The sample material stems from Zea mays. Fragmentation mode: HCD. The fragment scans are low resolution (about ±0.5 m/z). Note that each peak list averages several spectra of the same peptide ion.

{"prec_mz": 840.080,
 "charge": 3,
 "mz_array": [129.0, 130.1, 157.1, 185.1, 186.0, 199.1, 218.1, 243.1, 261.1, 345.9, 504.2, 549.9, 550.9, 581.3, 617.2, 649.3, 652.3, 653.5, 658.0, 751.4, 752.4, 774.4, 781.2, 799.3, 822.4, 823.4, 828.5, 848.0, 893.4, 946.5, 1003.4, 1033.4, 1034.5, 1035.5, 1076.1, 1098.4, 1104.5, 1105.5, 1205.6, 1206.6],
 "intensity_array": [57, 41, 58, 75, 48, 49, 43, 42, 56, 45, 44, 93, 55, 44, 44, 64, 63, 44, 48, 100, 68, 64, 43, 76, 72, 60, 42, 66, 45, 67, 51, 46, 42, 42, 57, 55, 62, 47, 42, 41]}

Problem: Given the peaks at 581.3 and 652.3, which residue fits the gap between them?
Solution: Taking the difference yields 71.0, in agreement with alanine (A), residue mass 71.0.

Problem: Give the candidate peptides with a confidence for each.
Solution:
1) RPDVIAVAM(+15.99)ENTTASFSEHLDAK (confident, 99%)

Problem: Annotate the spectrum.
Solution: 129.0 -> a(1) or y(1)-H2O, 185.1 -> b(3)++, 218.1 -> y(2), 549.9 -> b(10)++, 581.3 -> b(5), 652.3 -> b(6), 751.4 -> b(7), 799.3 -> y(7), 822.4 -> b(8), 946.5 -> y(8), 1033.4 -> y(9), 1098.4 -> b(10), 1104.5 -> y(10), 1105.5 -> y(10) isotope, 1205.6 -> y(11)

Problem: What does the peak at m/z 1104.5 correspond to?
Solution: You are looking at y(10) at m/z 1104.5, which corresponds to the last 10 residues (ASFSEHLDAK), charge 1+.